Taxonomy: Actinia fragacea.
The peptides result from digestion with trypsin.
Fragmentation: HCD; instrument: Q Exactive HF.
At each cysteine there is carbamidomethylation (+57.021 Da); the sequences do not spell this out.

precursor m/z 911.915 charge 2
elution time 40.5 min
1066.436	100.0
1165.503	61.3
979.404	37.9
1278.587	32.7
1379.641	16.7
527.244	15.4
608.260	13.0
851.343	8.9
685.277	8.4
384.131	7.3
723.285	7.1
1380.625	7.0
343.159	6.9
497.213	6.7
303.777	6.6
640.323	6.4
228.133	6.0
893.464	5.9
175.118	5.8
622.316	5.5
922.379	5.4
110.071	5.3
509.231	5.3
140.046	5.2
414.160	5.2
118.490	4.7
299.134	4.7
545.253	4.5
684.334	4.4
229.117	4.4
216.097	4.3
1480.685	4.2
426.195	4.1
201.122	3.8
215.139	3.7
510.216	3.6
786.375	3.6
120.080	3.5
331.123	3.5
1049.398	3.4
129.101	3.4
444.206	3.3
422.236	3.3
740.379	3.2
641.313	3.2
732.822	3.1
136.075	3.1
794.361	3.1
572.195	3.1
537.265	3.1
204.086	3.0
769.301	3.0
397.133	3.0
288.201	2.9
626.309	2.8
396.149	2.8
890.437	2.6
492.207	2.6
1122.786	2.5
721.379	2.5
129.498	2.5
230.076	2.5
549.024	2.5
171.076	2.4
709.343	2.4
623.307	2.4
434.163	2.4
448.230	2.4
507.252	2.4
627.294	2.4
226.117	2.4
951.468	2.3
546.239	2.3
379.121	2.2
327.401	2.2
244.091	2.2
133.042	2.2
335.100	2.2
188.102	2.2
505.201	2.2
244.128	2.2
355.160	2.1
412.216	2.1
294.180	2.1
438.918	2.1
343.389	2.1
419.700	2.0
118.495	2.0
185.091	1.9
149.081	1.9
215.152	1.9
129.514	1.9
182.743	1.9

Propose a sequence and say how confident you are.
LDNTTLVSGAQDCCLR
Confidence: high
Competing matches: nothing close

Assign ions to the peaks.
175.118 (y1 +R) | 288.201 (y2 +L) | 448.230 (y3 +C) | 608.260 (y4 +C) | 723.285 (y5 +D) | 851.343 (y6 +Q) | 922.379 (y7 +A) | 979.404 (y8 +G) | 1066.436 (y9 +S) | 1165.503 (y10 +V) | 1278.587 (y11 +L) | 1379.641 (y12 +T) | 1480.685 (y13 +T) | 229.117 (b2 +LD) | 343.159 (b3 +N) | 444.206 (b4 +T) | 545.253 (b5 +T) | 1049.398 (y9-NH3) | 426.195 (b4-H2O) | 527.244 (b5-H2O) | 640.323 (b6-H2O) | 641.313 (b6-NH3) | 740.379 (b7-NH3) | 201.122 (a2) | 188.102 (NT-CO internal) | 215.139 (TL internal) | 216.097 (NT internal) | 226.117 (VSG-H2O internal) | 230.076 (DN internal) | 244.091 (QD internal) | 244.128 (VSG internal) | 331.123 (DNT internal) | 133.042 (imm C(cam))

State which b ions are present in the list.
b2, b3, b4 and b5.